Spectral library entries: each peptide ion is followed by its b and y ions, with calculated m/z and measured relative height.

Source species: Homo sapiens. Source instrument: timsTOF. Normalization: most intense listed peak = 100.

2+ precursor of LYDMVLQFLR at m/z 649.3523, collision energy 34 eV
> (1184.61) 26 y9
> (1021.55) 100 y8
> (1010.50) 13 b8
> (906.52) 12 y7
> (863.43) 15 b7
> (775.48) 64 y6
> (735.37) 10 b6
> (676.41) 85 y5
> (622.29) 27 b5
> (563.33) 36 y4
> (523.22) 35 b4
> (435.27) 47 y3
> (392.18) 73 b3
> (288.20) 33 y2
> (277.15) 15 b2

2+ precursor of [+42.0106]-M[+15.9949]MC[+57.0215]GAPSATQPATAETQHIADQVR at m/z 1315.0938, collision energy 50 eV
> (1536.78) 43 y14
> (1368.69) 41 y12
> (1267.64) 73 y11
> (1196.60) 35 y10
> (1067.56) 27 y9
> (588.31) 43 y5
> (538.15) 26 b4
> (517.27) 100 y4
> (481.12) 31 b3
> (402.25) 49 y3

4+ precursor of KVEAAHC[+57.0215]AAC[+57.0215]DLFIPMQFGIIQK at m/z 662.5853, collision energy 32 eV
> (1473.66) 17 b13
> (1326.59) 8 b12
> (1061.58) 52 y9
> (964.53) 23 y8
> (867.41) 39 b8
> (833.49) 31 y7
> (796.38) 12 b7
> (793.88) 40 b14²⁺
> (737.33) 93 b13²⁺
> (705.43) 31 y6
> (663.80) 100 b12²⁺
> (636.35) 17 b6
> (607.26) 80 b11²⁺
> (587.84) 55 y10²⁺
> (558.36) 40 y5
> (549.74) 74 b10²⁺
> (531.29) 72 y9²⁺
> (501.34) 15 y4
> (469.73) 35 b9²⁺
> (428.25) 19 b4
> (388.26) 39 y3
> (275.17) 37 y2
> (251.17) 26 y4²⁺

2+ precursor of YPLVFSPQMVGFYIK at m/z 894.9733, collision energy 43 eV
> (1316.67) 50 y11
> (1219.62) 27 b11
> (1169.60) 30 y10
> (1162.60) 36 b10
> (1082.57) 40 y9
> (1063.53) 72 b9
> (932.49) 98 b8
> (804.43) 76 b7
> (726.42) 58 y6
> (707.38) 44 b6
> (627.35) 48 y5
> (620.34) 64 b5
> (570.33) 40 y4
> (473.28) 100 b4
> (423.26) 41 y3
> (374.21) 43 b3
> (261.12) 57 b2
> (260.20) 35 y2

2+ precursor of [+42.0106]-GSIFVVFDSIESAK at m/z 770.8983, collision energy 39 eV
> (1241.64) 41 y11
> (1094.57) 52 y10
> (995.50) 31 y9
> (896.44) 21 y8
> (749.37) 51 y7
> (645.36) 87 b6
> (634.34) 90 y6
> (547.31) 100 y5
> (546.29) 64 b5
> (447.22) 96 b4
> (434.22) 41 y4
> (305.18) 68 y3
> (300.16) 55 b3

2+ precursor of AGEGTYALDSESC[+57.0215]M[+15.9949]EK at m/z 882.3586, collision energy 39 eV
> (1506.61) 39 y13
> (1185.48) 49 y10
> (1114.44) 100 y9
> (1094.46) 37 b11
> (1001.36) 43 y8
> (799.30) 23 y6
> (763.36) 34 b8
> (670.25) 57 y5
> (583.22) 35 y4
> (579.24) 31 b6
> (416.18) 81 b5

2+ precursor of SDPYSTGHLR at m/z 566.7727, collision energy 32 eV
> (1045.51) 13 y9
> (958.43) 7 b9
> (930.48) 8 y8
> (833.43) 25 y7
> (670.36) 100 y6
> (583.33) 14 y5
> (482.28) 20 y4
> (463.18) 19 b4
> (425.26) 23 y3
> (300.12) 5 b3
> (288.20) 12 y2

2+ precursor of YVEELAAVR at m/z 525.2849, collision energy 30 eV
> (886.50) 27 y8
> (787.43) 20 y7
> (658.39) 67 y6
> (634.31) 25 b5
> (529.35) 31 y5
> (416.26) 71 y4
> (345.22) 100 y3
> (274.19) 41 y2
> (263.14) 26 b2